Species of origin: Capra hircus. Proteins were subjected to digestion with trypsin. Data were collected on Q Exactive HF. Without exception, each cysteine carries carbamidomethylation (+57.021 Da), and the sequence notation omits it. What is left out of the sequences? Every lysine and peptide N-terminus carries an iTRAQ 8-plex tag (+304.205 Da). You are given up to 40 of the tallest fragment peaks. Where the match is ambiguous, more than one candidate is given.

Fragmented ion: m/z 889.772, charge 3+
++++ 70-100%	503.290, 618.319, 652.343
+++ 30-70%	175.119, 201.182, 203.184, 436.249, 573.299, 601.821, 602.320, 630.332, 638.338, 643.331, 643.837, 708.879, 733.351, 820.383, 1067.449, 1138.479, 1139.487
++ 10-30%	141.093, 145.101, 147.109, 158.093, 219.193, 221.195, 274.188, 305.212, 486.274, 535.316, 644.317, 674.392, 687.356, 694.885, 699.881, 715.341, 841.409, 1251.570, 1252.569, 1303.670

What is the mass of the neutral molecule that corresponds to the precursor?
The m/z less the proton mass (1.00728), all multiplied by 3, is 2666.294 Da.

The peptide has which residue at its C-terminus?
R, that is, arginine.

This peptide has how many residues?
Number of residues: 21.

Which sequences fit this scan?
MVRPNQDGTLIASCSN[+0.9840]DQTVR, high

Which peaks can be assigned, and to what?
- y1, 175.119
- y2, 274.188
- y4, 503.290
- y5, 618.319
- y6, 733.351
- y7, 820.383
- y9, 1067.449
- y10, 1138.479
- y11, 1251.570
- b1, 436.249
- b2, 535.316
- b7^2, 573.299
- b8^2, 601.821
- b9, 1303.670
- b9^2, 652.343
- b10^2, 708.879
- y1-17, 158.093
- y4-17, 486.274
- y6-18, 715.341
- b3-17, 674.392
- b9-18^2, 643.331
- b9-17^2, 643.837
- b10-18^2, 699.881
- whole tag, 305.212
- y10 M+1, 1139.487
- y11 M+1, 1252.569

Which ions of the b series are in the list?
b1, b2, b7, b8, b9 and b10.

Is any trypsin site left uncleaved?
No.

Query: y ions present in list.
y1, y2, y4, y5, y6, y7, y9, y10 and y11.